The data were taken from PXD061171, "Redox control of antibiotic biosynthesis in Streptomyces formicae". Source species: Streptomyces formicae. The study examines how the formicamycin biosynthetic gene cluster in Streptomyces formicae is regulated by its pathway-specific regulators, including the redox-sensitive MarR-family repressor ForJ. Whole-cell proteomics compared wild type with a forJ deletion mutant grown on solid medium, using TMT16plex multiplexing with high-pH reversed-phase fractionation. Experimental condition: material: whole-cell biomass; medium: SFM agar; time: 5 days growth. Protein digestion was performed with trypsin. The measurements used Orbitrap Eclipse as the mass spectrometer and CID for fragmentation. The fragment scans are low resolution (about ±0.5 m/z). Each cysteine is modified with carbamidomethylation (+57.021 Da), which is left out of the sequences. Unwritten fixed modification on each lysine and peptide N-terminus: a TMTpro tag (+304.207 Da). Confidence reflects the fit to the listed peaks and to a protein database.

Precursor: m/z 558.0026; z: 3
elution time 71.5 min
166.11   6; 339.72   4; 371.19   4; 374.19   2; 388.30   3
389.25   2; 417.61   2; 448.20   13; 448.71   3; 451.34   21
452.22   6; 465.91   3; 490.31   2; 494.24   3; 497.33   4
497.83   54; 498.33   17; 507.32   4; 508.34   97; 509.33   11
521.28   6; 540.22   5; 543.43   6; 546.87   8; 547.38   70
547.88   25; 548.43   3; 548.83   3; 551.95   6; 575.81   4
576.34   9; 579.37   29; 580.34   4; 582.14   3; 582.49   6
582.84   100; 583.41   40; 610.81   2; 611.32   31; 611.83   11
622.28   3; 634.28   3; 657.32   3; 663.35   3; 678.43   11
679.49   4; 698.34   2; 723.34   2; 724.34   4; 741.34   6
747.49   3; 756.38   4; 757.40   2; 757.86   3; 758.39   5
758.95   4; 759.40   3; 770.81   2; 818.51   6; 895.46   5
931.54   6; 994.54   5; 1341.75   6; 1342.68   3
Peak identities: 451.34 -> y_1 +K | 508.34 -> y_2 +G | 579.37 -> y_3 +A | 678.43 -> y_4 +V | 339.72 -> y_4²⁺ | 895.46 -> b_5 | 448.20 -> b_5²⁺ | 994.54 -> b_6 +V | 497.83 -> b_6²⁺ | 547.38 -> b_7²⁺ +V | 582.84 -> b_8²⁺ +A | 611.32 -> b_9²⁺ +G | 490.31 -> y_2-H2O | 452.22 -> y_1 iso1 | 509.33 -> y_2 iso1 | 580.34 -> y_3 iso1 | 679.49 -> y_4 iso1
Peptide: DYVNVVVAGK (confidence 99%)
Modified residues: only the fixed ones
Chemical formula: C64[13C]14H128N14[15N]4O21
Calculated mass: 1670.9853 Da
Matched intensity: 64%
From protein: Probable phosphoketolase (KY5_7543c, A0A291QLH4)
Stretches of unproven order: D1-V5